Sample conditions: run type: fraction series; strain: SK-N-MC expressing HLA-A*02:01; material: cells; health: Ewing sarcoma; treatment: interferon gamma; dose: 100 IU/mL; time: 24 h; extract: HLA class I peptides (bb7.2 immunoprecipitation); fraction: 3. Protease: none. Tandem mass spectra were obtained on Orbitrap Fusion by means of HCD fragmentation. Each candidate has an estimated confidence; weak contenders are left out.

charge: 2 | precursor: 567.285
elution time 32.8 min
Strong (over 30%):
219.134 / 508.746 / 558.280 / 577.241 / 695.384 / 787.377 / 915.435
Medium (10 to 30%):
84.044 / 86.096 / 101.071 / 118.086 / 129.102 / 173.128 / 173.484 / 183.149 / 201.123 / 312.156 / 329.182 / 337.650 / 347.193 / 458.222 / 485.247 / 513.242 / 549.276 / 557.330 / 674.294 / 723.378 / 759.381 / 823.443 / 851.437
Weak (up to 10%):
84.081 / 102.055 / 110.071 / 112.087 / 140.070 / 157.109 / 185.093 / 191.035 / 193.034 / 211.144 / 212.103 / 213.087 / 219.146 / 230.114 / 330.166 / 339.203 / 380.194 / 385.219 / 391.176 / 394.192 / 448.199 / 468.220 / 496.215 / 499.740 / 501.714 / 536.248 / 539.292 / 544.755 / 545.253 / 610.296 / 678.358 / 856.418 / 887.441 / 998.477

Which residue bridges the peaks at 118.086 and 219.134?
For a gap of 101.048, the match is threonine (T), with residue mass 101.048.

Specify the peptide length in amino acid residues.
A total of 10 residues.

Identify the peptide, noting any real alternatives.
{"RM[Oxidation]SGEPIQTV": 0.99}

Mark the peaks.
84.044 = immonium E-H2O, 86.096 = immonium L/I, 101.071 = immonium Q, 102.055 = immonium E, 112.087 = immonium R-NH3, 118.086 = y1, 183.149 = int(PI-CO), 201.123 = y2-H2O, 211.144 = int(PI), 212.103 = int(QT-H2O), 219.134 = y2, 230.114 = int(QT), 329.182 = y3-H2O, 330.166 = y3-NH3, 337.650 = b6++, 339.203 = int(PIQ), 347.193 = y3, 391.176 = b3, 394.192 = b7++, 448.199 = b4, 458.222 = b8++, 499.740 = b9-H2O++, 508.746 = b9++, 513.242 = b5-CH4SO, 557.330 = y5, 558.280 = parent-H2O++, 577.241 = b5, 610.296 = b6-CH4SO, 674.294 = b6, 723.378 = b7-CH4SO, 759.381 = a7, 787.377 = b7, 851.437 = b8-CH4SO, 887.441 = a8, 915.435 = b8, 998.477 = b9-H2O

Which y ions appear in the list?
y1, y2, y3 and y5.

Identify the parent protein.
Regulation of nuclear pre-mRNA domain-containing protein 2 (RPRD2, Q5VT52), residues 1097 to 1106.

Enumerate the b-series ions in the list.
b3, b4, b5, b6, b7, b8 and b9.

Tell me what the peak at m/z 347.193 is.
m/z 347.193: y3, the last 3 residues (QTV), charge 1+.